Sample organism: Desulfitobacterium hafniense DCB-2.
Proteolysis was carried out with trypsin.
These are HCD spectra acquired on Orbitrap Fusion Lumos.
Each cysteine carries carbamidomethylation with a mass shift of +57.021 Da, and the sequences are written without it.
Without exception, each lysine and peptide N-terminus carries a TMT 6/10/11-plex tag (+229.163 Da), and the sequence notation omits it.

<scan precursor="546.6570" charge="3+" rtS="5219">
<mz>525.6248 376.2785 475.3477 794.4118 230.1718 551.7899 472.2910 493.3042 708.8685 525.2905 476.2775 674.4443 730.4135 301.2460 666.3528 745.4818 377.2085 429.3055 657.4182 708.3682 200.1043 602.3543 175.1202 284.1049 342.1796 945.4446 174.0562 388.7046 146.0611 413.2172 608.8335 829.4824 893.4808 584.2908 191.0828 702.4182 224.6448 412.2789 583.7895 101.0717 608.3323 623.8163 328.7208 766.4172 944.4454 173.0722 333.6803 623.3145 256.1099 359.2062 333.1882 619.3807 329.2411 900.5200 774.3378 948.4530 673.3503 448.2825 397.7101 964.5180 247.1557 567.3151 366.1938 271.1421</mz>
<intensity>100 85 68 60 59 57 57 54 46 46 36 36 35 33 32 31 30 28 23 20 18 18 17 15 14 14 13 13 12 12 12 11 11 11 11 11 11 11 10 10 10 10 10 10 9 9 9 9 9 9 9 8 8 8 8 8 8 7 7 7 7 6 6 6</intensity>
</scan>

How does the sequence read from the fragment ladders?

The neutral mass of the precursor (m/z 546.6570, 3+) is 1636.949 Da.

Stepping through the y ions from the C-terminus, beginning from water plus a proton (19.018):
y1 376.2785: +357.2607 = K(+229.16)
y2 475.3477: +99.0692 = V
y4 674.4443: +199.0966 = possibly A + Q
y5 745.4818: +71.0375 = A
Last y ion to whole peptide (MH+): 892.47 = an unread stretch

Here is the b series, read from the N-terminus and starting from a proton (1.007):
b1 377.2085: +376.2012 = M(+15.99) with the terminal +229.16
b2 476.2775: +99.0690 = V
b3 666.3528: +190.0753 = W(+3.99)
b4 794.4118: +128.0590 = Q
b5 893.4808: +99.0690 = V
b6 964.5180: +71.0372 = A

Sequence with mass gaps: M[Oxidation]VW[Trp->Kynurenin]QVA[199.0966 Da]VK.

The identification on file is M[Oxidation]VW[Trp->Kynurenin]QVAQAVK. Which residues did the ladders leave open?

QA accounts for the 199.0966 gap (calc. 199.096).
Its calculated mass is 1636.938 Da, and the precursor gives 1636.949.

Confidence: 0.90
Fragment ions:
376.28 → y(1)+
475.35 → y(2)+
674.44 → y(4)+
745.48 → y(5)+
377.21 → b(1)+
476.28 → b(2)+
666.35 → b(3)+
794.41 → b(4)+
893.48 → b(5)+
964.52 → b(6)+
657.42 → y(4)-NH3+
412.28 → b(2)-CH4SO+
602.35 → b(3)-CH4SO+
730.41 → b(4)-CH4SO+
829.48 → b(5)-CH4SO+
900.52 → b(6)-CH4SO+
448.28 → a(2)+
766.42 → a(4)+
271.14 → internal AQA
101.07 → immonium Q
230.17 → tag ion